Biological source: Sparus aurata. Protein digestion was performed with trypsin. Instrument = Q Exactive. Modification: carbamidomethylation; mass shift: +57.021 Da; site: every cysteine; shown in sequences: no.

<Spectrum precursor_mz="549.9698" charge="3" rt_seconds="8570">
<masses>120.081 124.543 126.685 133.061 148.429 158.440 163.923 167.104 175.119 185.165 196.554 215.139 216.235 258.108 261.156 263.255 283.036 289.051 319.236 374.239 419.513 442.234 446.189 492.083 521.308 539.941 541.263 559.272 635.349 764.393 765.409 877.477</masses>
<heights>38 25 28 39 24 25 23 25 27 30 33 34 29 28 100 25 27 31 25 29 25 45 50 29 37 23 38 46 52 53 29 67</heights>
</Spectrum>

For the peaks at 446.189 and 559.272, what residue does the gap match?
That is a gap of 113.083, so it matches leucine or isoleucine (L/I) (residue mass 113.084).

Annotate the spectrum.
{"y3": 261.156, "y4": 374.239, "y5": 521.308, "y6": 635.349, "y7": 764.393, "y8": 877.477, "b4": 446.189, "b5": 559.272, "y14-17^2": 765.409, "b5-18": 541.263, "internal EQ": 258.108, "immonium F": 120.081}

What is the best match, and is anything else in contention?
TSEQLLVLENFIGGK - almost certain, 99%

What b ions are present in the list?
b4 and b5.

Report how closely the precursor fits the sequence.
The computed m/z is 549.9699; the error is therefore -0.2 ppm.